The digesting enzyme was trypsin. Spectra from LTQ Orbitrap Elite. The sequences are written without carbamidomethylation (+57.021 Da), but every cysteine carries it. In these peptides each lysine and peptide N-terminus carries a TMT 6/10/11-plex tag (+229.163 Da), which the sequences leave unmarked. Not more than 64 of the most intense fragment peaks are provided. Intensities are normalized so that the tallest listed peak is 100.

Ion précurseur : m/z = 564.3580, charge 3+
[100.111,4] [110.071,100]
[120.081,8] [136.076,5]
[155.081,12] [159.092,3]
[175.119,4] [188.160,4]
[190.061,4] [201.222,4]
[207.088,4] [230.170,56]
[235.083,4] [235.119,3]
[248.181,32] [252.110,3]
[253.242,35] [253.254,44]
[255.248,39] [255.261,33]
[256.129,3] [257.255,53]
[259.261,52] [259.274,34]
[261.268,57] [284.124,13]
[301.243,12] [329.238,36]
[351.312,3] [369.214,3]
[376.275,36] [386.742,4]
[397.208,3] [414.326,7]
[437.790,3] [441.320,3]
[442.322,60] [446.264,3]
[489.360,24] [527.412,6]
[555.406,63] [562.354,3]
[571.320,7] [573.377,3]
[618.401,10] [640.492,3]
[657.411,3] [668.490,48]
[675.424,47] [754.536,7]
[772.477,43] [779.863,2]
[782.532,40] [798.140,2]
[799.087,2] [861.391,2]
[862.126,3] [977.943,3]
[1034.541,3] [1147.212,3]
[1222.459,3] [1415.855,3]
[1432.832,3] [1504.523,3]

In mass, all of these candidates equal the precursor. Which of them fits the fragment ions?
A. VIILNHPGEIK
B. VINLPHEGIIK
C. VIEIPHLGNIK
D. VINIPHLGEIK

A fits best. Matching the b and y ions to the spectrum gives 11 for A, 4 for B, 4 for C and 6 for D.

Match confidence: confident, 99%
Peak annotations: 376.275 is y1 | 489.360 is y2 | 618.401 is y3 | 675.424 is y4 | 772.477 is y5 | 386.742 is y5²⁺ | 329.238 is b1 | 442.322 is b2 | 555.406 is b3 | 668.490 is b4 | 782.532 is b5 | 657.411 is y4-H2O | 446.264 is y6-H2O²⁺ | 301.243 is a1 | 414.326 is a2 | 527.412 is a3 | 640.492 is a4 | 754.536 is a5 | 155.081 is int. PG | 235.119 is int. HP | 252.110 is int. NH | 284.124 is int. PGE | 397.208 is int. PGEI | 110.071 is imm H | 230.170 is cleaved tag